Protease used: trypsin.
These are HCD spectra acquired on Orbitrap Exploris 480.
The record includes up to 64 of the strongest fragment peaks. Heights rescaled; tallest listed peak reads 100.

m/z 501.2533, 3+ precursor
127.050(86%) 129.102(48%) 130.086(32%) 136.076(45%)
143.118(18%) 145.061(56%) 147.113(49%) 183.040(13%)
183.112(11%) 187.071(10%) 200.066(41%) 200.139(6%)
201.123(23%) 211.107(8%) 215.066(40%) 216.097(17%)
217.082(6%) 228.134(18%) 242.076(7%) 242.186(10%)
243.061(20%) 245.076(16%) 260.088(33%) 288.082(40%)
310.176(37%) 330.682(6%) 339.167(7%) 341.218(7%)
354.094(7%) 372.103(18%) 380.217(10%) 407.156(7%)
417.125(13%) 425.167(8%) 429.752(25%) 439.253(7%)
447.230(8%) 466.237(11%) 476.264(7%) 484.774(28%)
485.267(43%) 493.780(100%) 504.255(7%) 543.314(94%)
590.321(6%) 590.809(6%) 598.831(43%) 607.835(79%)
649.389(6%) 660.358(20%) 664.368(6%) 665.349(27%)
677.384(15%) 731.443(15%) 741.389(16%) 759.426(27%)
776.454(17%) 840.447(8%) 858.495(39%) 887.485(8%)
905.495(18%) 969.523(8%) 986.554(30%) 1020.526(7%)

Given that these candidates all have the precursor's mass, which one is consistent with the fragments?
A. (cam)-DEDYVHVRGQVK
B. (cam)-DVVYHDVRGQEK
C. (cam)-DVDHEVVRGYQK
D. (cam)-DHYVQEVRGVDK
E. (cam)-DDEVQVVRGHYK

Select E ((cam)-DDEVQVVRGHYK).

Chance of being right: 85%
Marked peaks: 129.102 -> y1-H2O; 130.086 -> y1-NH3; 136.076 -> Imm-Y; 145.061 -> a1; 147.113 -> y1; 200.139 -> int(VQ-CO); 217.082 -> int(DE-CO); 228.134 -> int(VQ); 245.076 -> int(DE); 260.088 -> a2; 288.082 -> b2; 310.176 -> y2; 330.682 -> y5++; 380.217 -> y6++; 417.125 -> b3; 429.752 -> y7++; 447.230 -> y3; 485.267 -> y8-NH3++; 493.780 -> y8++; 504.255 -> y4; 543.314 -> y9++; 598.831 -> y10-H2O++; 607.835 -> y10++; 660.358 -> y5; 665.349 -> y11++; 759.426 -> y6; 858.495 -> y7; 969.523 -> y8-NH3; 986.554 -> y8